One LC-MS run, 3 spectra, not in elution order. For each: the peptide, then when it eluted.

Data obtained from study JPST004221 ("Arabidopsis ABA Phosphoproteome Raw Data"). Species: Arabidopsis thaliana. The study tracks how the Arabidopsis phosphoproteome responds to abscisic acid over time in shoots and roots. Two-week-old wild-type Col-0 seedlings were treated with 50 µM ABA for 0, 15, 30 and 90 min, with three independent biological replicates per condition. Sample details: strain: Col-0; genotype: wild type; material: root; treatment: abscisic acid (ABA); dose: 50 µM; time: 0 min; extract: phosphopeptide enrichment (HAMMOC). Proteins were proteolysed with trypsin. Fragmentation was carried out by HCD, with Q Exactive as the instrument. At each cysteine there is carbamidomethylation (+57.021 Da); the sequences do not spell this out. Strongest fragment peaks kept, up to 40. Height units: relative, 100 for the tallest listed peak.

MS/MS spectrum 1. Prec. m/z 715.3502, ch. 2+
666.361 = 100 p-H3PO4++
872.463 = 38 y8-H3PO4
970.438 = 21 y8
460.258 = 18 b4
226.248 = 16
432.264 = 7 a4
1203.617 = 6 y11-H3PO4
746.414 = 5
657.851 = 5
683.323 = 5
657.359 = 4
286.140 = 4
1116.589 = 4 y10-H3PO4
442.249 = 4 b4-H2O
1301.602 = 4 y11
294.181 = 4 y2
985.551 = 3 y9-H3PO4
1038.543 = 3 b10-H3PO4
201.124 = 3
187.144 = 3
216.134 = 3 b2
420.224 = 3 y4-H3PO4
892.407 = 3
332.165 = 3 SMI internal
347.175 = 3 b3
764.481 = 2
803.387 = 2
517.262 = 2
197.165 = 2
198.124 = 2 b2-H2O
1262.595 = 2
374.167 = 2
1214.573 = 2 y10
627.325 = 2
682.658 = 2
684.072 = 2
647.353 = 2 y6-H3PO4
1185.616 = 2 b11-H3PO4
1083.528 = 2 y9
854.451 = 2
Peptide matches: {"KSMIPQNLGS[Phospho]FK": "99%"}
Elution time: 74.2 minutes

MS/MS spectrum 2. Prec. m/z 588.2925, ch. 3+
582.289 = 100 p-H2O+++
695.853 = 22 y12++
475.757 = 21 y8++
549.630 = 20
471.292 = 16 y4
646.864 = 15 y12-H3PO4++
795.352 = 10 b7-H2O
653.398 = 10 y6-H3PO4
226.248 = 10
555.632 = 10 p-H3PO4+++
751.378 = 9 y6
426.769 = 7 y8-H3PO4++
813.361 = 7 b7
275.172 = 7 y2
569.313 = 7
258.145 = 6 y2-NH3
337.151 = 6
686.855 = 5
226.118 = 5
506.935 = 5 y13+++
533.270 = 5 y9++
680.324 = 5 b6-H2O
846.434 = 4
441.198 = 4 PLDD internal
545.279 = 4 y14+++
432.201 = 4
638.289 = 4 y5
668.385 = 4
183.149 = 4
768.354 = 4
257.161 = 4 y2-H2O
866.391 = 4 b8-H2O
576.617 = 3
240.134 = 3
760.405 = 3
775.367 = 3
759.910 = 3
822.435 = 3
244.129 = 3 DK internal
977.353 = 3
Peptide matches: {"EDKPLDDAKLS[Phospho]PVQK": "99%"}
Elution time: 45.5 minutes

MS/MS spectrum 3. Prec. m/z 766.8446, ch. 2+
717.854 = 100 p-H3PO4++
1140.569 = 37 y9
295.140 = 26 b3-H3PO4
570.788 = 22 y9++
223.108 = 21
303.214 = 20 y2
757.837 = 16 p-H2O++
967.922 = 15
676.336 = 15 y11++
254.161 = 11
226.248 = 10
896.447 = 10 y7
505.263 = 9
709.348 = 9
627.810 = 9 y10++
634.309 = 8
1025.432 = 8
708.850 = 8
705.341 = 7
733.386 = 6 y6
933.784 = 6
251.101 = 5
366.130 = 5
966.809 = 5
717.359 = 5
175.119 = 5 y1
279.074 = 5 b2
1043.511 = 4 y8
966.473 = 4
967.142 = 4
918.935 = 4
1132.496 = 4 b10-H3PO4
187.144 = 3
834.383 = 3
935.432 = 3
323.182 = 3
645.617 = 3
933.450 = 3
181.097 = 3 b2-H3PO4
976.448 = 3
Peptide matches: {"T[Phospho]PNPFYVESDKR": "99%"}
Elution time: 52.1 minutes